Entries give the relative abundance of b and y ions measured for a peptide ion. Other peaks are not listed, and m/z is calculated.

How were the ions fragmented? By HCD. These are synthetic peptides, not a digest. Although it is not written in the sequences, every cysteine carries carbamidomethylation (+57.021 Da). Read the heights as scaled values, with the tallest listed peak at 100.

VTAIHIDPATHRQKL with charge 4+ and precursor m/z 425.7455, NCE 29
Mz: 132.102, h: 13, annotation: y1
Mz: 201.123, h: 9, annotation: b2
Mz: 260.197, h: 4, annotation: y2
Mz: 341.211, h: 5, annotation: y5++
Mz: 391.735, h: 7, annotation: y6++
Mz: 424.237, h: 3, annotation: b8++
Mz: 427.254, h: 3, annotation: y7++
Mz: 439.246, h: 60, annotation: y11+++
Mz: 475.780, h: 100, annotation: y8++
Mz: 476.941, h: 15, annotation: y12+++
Mz: 500.620, h: 20, annotation: y13+++
Mz: 522.303, h: 3, annotation: b5
Mz: 533.294, h: 25, annotation: y9++
Mz: 534.302, h: 46, annotation: y14+++
Mz: 544.357, h: 5, annotation: y4
Mz: 589.836, h: 30, annotation: y10++
Mz: 658.365, h: 44, annotation: y11++
Mz: 681.415, h: 13, annotation: y5
Mz: 714.907, h: 7, annotation: y12++
Mz: 782.463, h: 10, annotation: y6
Mz: 853.500, h: 3, annotation: y7
Mz: 950.553, h: 13, annotation: y8
Mz: 1065.580, h: 6, annotation: y9
Mz: 1178.664, h: 2, annotation: y10

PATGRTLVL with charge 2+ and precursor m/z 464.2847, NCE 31
Mz: 132.102, h: 14, annotation: y1
Mz: 169.097, h: 28, annotation: b2
Mz: 231.170, h: 7, annotation: y2
Mz: 270.145, h: 3, annotation: b3
Mz: 292.661, h: 5, annotation: b6++
Mz: 349.203, h: 31, annotation: b7++
Mz: 398.737, h: 13, annotation: b8++
Mz: 483.267, h: 2, annotation: b5
Mz: 584.315, h: 6, annotation: b6
Mz: 658.425, h: 14, annotation: y6
Mz: 697.399, h: 37, annotation: b7
Mz: 759.472, h: 93, annotation: y7
Mz: 796.468, h: 17, annotation: b8
Mz: 830.509, h: 100, annotation: y8

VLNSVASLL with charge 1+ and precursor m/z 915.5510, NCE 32
Mz: 213.160, h: 64, annotation: b2
Mz: 245.186, h: 13, annotation: y2
Mz: 327.203, h: 67, annotation: b3
Mz: 332.218, h: 5, annotation: y3
Mz: 403.255, h: 5, annotation: y4
Mz: 414.235, h: 100, annotation: b4
Mz: 502.324, h: 4, annotation: y5
Mz: 513.303, h: 38, annotation: b5
Mz: 584.340, h: 22, annotation: b6
Mz: 671.372, h: 16, annotation: b7
Mz: 703.398, h: 2, annotation: y7
Mz: 784.456, h: 5, annotation: b8

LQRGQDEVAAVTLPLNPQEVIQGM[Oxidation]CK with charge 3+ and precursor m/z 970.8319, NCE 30
Mz: 147.113, h: 5, annotation: y1
Mz: 242.150, h: 9, annotation: b2
Mz: 307.143, h: 14, annotation: y2
Mz: 414.204, h: 12, annotation: b7++
Mz: 463.738, h: 17, annotation: b8++
Mz: 499.257, h: 57, annotation: b9++
Mz: 511.200, h: 31, annotation: y4
Mz: 534.775, h: 81, annotation: b10++
Mz: 584.309, h: 16, annotation: b11++
Mz: 603.286, h: 38, annotation: y10++
Mz: 634.833, h: 41, annotation: b12++
Mz: 639.259, h: 31, annotation: y5
Mz: 660.308, h: 14, annotation: y11++
Mz: 691.375, h: 5, annotation: b13++
Mz: 698.358, h: 16, annotation: b6
Mz: 739.902, h: 3, annotation: b14++
Mz: 752.343, h: 31, annotation: y6
Mz: 765.376, h: 43, annotation: y13++
Mz: 821.918, h: 5, annotation: y14++
Mz: 827.401, h: 20, annotation: b7
Mz: 851.411, h: 22, annotation: y7
Mz: 926.469, h: 40, annotation: b8
Mz: 980.454, h: 17, annotation: y8
Mz: 997.506, h: 40, annotation: b9
Mz: 1068.543, h: 55, annotation: b10
Mz: 1108.513, h: 5, annotation: y9
Mz: 1167.612, h: 33, annotation: b11
Mz: 1205.565, h: 100, annotation: y10
Mz: 1268.659, h: 21, annotation: b12
Mz: 1319.608, h: 30, annotation: y11
Mz: 1381.743, h: 79, annotation: b13
Mz: 1432.692, h: 6, annotation: y12
Mz: 1529.745, h: 86, annotation: y13
Mz: 1705.923, h: 12, annotation: b16

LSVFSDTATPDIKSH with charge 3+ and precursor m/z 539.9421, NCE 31
Mz: 156.077, h: 73, annotation: y1
Mz: 201.123, h: 37, annotation: b2
Mz: 242.648, h: 2, annotation: y4++
Mz: 243.109, h: 15, annotation: y2
Mz: 300.161, h: 2, annotation: y5++
Mz: 300.192, h: 3, annotation: b3
Mz: 348.687, h: 40, annotation: y6++
Mz: 371.204, h: 19, annotation: y3
Mz: 399.211, h: 12, annotation: y7++
Mz: 434.730, h: 2, annotation: y8++
Mz: 447.260, h: 2, annotation: b4
Mz: 484.288, h: 20, annotation: y4
Mz: 542.767, h: 5, annotation: y10++
Mz: 586.283, h: 27, annotation: y11++
Mz: 599.315, h: 12, annotation: y5
Mz: 649.319, h: 2, annotation: b6
Mz: 659.817, h: 24, annotation: y12++
Mz: 696.367, h: 100, annotation: y6
Mz: 709.352, h: 8, annotation: y13++
Mz: 752.868, h: 11, annotation: y14++
Mz: 797.415, h: 29, annotation: y7
Mz: 868.452, h: 16, annotation: y8
Mz: 969.500, h: 9, annotation: y9
Mz: 1084.527, h: 6, annotation: y10
Mz: 1171.559, h: 11, annotation: y11
Mz: 1318.627, h: 3, annotation: y12

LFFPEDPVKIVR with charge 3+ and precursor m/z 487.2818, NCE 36
Mz: 175.119, h: 10, annotation: y1
Mz: 261.160, h: 18, annotation: b2
Mz: 274.187, h: 5, annotation: y2
Mz: 356.247, h: 22, annotation: y6++
Mz: 387.271, h: 11, annotation: y3
Mz: 413.761, h: 12, annotation: y7++
Mz: 478.282, h: 6, annotation: y8++
Mz: 515.366, h: 20, annotation: y4
Mz: 526.809, h: 60, annotation: y9++
Mz: 600.343, h: 9, annotation: y10++
Mz: 614.435, h: 9, annotation: y5
Mz: 711.488, h: 100, annotation: y6
Mz: 826.515, h: 29, annotation: y7
Mz: 955.557, h: 24, annotation: y8
Mz: 1052.610, h: 12, annotation: y9

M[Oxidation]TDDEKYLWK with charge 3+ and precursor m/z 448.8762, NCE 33
Mz: 147.113, h: 100, annotation: y1
Mz: 249.090, h: 6, annotation: b2
Mz: 333.192, h: 78, annotation: y2
Mz: 364.117, h: 2, annotation: b3
Mz: 369.221, h: 7, annotation: y5++
Mz: 433.742, h: 16, annotation: y6++
Mz: 446.276, h: 34, annotation: y3
Mz: 479.144, h: 4, annotation: b4
Mz: 491.256, h: 20, annotation: y7++
Mz: 548.769, h: 37, annotation: y8++
Mz: 599.293, h: 4, annotation: y9++
Mz: 609.340, h: 55, annotation: y4
Mz: 737.434, h: 14, annotation: y5
Mz: 866.477, h: 8, annotation: y6
Mz: 981.504, h: 6, annotation: y7

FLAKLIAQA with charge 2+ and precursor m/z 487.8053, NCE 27
Mz: 218.114, h: 17, annotation: y2
Mz: 261.160, h: 60, annotation: b2
Mz: 289.151, h: 12, annotation: y3
Mz: 332.197, h: 8, annotation: b3
Mz: 343.734, h: 2, annotation: b6++
Mz: 379.252, h: 8, annotation: b7++
Mz: 402.235, h: 2, annotation: y4
Mz: 443.281, h: 12, annotation: b8++
Mz: 460.292, h: 5, annotation: b4
Mz: 573.376, h: 15, annotation: b5
Mz: 643.414, h: 10, annotation: y6
Mz: 686.460, h: 39, annotation: b6
Mz: 714.451, h: 100, annotation: y7
Mz: 757.497, h: 69, annotation: b7
Mz: 827.535, h: 14, annotation: y8
Mz: 885.556, h: 8, annotation: b8

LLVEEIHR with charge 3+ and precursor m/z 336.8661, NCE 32
Mz: 156.593, h: 4, annotation: y2++
Mz: 175.119, h: 52, annotation: y1
Mz: 213.135, h: 3, annotation: y3++
Mz: 227.175, h: 6, annotation: b2
Mz: 312.178, h: 29, annotation: y2
Mz: 425.262, h: 32, annotation: y3
Mz: 554.305, h: 54, annotation: y4
Mz: 683.347, h: 100, annotation: y5
Mz: 782.416, h: 17, annotation: y6

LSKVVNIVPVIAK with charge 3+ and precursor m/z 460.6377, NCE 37
Mz: 147.113, h: 22, annotation: y1
Mz: 201.123, h: 3, annotation: b2
Mz: 218.150, h: 38, annotation: y2
Mz: 264.181, h: 12, annotation: y5++
Mz: 321.203, h: 4, annotation: b6++
Mz: 329.218, h: 6, annotation: b3
Mz: 331.234, h: 48, annotation: y3
Mz: 428.287, h: 15, annotation: b4
Mz: 430.302, h: 11, annotation: y4
Mz: 527.355, h: 100, annotation: y5
Mz: 626.424, h: 8, annotation: y6
Mz: 641.398, h: 37, annotation: b6
Mz: 739.508, h: 2, annotation: y7
Mz: 754.482, h: 21, annotation: b7
Mz: 853.551, h: 3, annotation: y8
Mz: 952.619, h: 2, annotation: y9

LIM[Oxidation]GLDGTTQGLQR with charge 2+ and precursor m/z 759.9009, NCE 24
Mz: 175.119, h: 10, annotation: y1
Mz: 227.175, h: 16, annotation: b2
Mz: 303.178, h: 13, annotation: y2
Mz: 374.211, h: 35, annotation: b3
Mz: 416.262, h: 4, annotation: y3
Mz: 431.232, h: 23, annotation: b4
Mz: 473.283, h: 25, annotation: y4
Mz: 544.316, h: 21, annotation: b5
Mz: 544.788, h: 1, annotation: y10++
Mz: 601.342, h: 12, annotation: y5
Mz: 646.817, h: 100, annotation: y12++
Mz: 659.343, h: 18, annotation: b6
Mz: 702.389, h: 20, annotation: y6
Mz: 703.359, h: 12, annotation: y13++
Mz: 716.365, h: 3, annotation: b7
Mz: 803.437, h: 11, annotation: y7
Mz: 817.412, h: 4, annotation: b8
Mz: 860.458, h: 50, annotation: y8
Mz: 918.460, h: 1, annotation: b9
Mz: 975.485, h: 78, annotation: y9
Mz: 1046.519, h: 3, annotation: b10
Mz: 1088.569, h: 11, annotation: y10
Mz: 1103.540, h: 2, annotation: b11
Mz: 1145.591, h: 56, annotation: y11
Mz: 1216.624, h: 3, annotation: b12
Mz: 1292.626, h: 24, annotation: y12
Mz: 1344.683, h: 2, annotation: b13

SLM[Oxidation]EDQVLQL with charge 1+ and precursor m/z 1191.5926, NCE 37
Mz: 201.123, h: 58, annotation: b2
Mz: 260.160, h: 5, annotation: y2
Mz: 348.159, h: 100, annotation: b3
Mz: 477.201, h: 52, annotation: b4
Mz: 592.228, h: 72, annotation: b5
Mz: 720.287, h: 30, annotation: b6
Mz: 819.355, h: 10, annotation: b7